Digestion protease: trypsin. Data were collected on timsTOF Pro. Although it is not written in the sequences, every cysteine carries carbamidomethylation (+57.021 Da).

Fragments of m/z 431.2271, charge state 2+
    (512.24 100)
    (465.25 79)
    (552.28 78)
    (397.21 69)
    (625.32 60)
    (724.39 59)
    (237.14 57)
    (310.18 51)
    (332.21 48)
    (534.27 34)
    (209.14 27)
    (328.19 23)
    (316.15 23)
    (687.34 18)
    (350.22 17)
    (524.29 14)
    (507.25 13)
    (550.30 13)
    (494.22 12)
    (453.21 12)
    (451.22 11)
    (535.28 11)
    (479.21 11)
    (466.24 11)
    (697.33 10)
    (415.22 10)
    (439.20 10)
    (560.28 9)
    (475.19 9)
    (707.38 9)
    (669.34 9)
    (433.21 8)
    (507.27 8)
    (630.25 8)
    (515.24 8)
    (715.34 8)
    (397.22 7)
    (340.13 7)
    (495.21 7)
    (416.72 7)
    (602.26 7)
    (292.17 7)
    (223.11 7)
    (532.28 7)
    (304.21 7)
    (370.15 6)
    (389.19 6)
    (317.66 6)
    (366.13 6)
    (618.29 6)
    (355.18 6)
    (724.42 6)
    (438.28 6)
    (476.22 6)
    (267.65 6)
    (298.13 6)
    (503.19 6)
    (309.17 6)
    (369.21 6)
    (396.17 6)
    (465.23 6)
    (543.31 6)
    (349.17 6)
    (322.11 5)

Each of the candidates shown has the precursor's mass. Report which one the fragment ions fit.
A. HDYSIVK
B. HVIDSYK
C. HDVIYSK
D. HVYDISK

B - HVIDSYK. Matched b and y fragment ions: 3 for A, 10 for B, 4 for C and 4 for D.

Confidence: very high
Interpreted peaks:
512.24	y4
465.25	b4
552.28	b5
397.21	y3
625.32	y5
724.39	y6
237.14	b2
310.18	y2
332.21	b3-H2O
534.27	b5-H2O
209.14	a2
328.19	int VID
316.15	int IDS
350.22	b3
494.22	y4-H2O
479.21	int IDSY
697.33	b6-H2O
715.34	b6
495.21	y4-NH3
292.17	y2-H2O
366.13	int DSY
349.17	b6-H2O²⁺